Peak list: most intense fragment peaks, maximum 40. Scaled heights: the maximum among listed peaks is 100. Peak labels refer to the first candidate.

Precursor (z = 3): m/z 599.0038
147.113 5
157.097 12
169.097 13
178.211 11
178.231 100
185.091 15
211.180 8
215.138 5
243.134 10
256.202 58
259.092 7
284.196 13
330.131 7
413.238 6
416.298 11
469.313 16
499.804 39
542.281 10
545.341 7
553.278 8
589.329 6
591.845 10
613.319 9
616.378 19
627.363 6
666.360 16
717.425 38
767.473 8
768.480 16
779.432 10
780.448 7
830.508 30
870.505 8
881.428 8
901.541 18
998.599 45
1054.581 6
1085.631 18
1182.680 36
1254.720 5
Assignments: {"y1": 147.113, "y3": 416.298, "y4": 545.341, "y5": 616.378, "y6": 717.425, "y7": 830.508, "y8": 901.541, "y9": 998.599, "y9++": 499.804, "y10": 1085.631, "y11": 1182.680, "y11++": 591.845, "y12++": 627.363, "b2": 284.196, "b3": 413.238, "b4": 542.281, "b5": 613.319, "a2": 256.202, "internal-PS-CO": 157.097, "internal-AP": 169.097, "internal-PS": 185.091, "internal-LT": 215.138, "internal-LE": 243.134, "internal-EE": 259.092, "internal-EEA": 330.131}
Peptide: (+57.02)-LLEEAPSPALTAELRK [likely, 75%] or none of these [long shot, 25%]
Precursor neutral mass: 1793.990 Da

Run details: Sample species: Arabidopsis thaliana. Sample conditions: strain: Col-0; method: IP-MS, 140 min gradient, Orbitrap. The peptides come from proteins digested with trypsin. For these spectra the fragmentation method was HCD.